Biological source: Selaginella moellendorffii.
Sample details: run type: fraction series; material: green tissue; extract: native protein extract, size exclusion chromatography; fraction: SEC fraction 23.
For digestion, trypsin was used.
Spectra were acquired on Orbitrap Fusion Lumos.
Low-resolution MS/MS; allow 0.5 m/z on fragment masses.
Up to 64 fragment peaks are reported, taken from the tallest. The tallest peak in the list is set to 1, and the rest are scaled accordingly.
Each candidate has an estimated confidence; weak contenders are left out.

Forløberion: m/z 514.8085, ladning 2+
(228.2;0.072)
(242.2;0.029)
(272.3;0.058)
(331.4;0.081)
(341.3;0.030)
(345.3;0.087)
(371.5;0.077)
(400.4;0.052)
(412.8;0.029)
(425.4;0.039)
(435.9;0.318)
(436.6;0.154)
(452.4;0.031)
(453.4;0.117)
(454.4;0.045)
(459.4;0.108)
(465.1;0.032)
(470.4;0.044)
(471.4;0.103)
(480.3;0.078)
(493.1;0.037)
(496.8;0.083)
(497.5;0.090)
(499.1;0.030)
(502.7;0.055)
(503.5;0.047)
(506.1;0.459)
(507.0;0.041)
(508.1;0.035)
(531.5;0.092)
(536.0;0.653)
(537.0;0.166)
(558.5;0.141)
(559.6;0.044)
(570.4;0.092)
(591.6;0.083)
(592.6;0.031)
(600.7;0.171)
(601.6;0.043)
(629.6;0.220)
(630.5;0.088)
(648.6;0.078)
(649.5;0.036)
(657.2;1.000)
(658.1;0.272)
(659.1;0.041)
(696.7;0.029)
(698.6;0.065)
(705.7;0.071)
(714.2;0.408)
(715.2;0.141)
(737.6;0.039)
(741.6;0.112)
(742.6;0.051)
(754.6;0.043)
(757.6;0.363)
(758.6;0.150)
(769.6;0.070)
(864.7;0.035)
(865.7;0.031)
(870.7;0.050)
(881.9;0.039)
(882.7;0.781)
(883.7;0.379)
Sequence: SAIQAVQAIK (confidence 0.99)
Modifications: none | Molecular formula: C45H81N13O14 | Calculated mass: 1027.6026 Da | Bond coverage: 8 of 9
Annotated peaks: y3 at 331.4, y4 at 459.4, y5 at 558.5, y6 at 629.6, y7 at 757.6, y8 at 870.7, y8^2+ at 435.9, b3 at 272.3, b4 at 400.4, b5 at 471.4, b6 at 570.4, b7 at 698.6, b8 at 769.6, b9 at 882.7, b5-H2O at 453.4, b9-H2O at 864.7, precursor-H2O^2+ at 506.1, y5 13C at 559.6, y6 13C at 630.5, y7 13C at 758.6, b9 13C at 883.7